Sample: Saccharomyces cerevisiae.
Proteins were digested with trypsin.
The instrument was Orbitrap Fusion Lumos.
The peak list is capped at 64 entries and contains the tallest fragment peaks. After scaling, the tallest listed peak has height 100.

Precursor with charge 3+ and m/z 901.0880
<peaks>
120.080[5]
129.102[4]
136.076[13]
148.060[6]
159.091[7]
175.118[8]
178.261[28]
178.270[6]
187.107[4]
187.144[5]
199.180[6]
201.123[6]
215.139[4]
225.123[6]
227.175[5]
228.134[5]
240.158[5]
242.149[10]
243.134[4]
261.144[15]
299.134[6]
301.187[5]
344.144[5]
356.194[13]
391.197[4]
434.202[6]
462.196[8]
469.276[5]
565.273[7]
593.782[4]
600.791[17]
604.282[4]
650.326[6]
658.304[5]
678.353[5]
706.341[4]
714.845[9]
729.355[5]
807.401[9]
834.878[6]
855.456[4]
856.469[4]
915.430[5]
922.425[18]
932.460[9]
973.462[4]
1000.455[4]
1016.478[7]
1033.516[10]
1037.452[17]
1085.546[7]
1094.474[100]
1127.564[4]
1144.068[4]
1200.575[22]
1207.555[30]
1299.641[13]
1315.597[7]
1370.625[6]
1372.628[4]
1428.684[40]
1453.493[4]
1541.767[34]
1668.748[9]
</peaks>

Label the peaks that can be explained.
120.080 = imm(F) | 136.076 = imm(Y) | 159.091 = imm(W) | 175.118 = y1 | 215.139 = internal EI-CO | 225.123 = b2-NH3 | 228.134 = internal NL | 242.149 = b2 | 243.134 = internal EI | 299.134 = internal PSN | 356.194 = b3 | 391.197 = internal NLY | 462.196 = internal PSNY | 469.276 = b4 | 565.273 = y4 | 604.282 = y10^2 | 678.353 = y5 | 729.355 = b6-NH3 | 807.401 = y6 | 834.878 = y14^2 | 915.430 = b7-NH3 | 922.425 = y7 | 932.460 = b7 | 1016.478 = b8-NH3 | 1033.516 = b8 | 1037.452 = y8 | 1094.474 = y9 | 1200.575 = b10-NH3 | 1207.555 = y10 | 1370.625 = y11 | 1668.748 = y14

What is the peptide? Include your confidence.
1) LQNLYNWTPSNYIGDDEIENFR 0.99

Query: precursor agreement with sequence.
theoretical_mz=901.0891; error=-1.3 ppm.